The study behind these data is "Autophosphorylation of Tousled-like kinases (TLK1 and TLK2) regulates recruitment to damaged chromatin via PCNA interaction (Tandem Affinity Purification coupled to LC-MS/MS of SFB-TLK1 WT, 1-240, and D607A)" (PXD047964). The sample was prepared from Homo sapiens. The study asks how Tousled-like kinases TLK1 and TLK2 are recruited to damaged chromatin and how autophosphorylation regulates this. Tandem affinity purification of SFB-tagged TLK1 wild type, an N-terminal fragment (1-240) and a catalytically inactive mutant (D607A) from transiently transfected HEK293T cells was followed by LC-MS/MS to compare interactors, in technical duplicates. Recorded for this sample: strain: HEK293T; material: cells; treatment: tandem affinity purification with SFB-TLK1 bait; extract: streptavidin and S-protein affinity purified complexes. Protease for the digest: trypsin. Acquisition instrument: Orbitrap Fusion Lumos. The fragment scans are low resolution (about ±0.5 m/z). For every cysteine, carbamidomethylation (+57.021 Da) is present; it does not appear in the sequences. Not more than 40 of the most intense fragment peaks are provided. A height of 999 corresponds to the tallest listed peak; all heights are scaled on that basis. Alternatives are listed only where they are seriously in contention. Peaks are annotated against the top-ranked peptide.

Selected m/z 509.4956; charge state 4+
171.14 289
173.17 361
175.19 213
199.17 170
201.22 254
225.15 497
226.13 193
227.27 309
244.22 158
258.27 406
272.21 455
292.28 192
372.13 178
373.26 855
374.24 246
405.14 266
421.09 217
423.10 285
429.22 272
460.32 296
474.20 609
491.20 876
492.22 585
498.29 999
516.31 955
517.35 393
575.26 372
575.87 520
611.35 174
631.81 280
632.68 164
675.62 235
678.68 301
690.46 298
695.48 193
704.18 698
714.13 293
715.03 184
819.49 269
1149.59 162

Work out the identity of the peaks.
373.26 (y(3)), 474.20 (y(4)), 690.46 (y(6)), 819.49 (y(7)), 1149.59 (y(10)), 575.26 (y(10)^2), 631.81 (y(11)^2), 675.62 (y(12)^2), 704.18 (y(13)^2), 225.15 (b(2)), 372.13 (b(3)), 429.22 (b(4)), 516.31 (b(5)), 498.29 (b(5)-H2O), 611.35 (b(6)-H2O), 374.24 (y(3) 13C), 517.35 (b(5) 13C)

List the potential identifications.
{"HSFGSLGSLSDKESETPEK": 0.99}

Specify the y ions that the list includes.
y3, y4, y6, y7, y10, y11, y12 and y13.

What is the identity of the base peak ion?
The peak at m/z 498.29 is b(5)-H2O: the first 5 residues (HSFGS), charge 1+ after loss of water.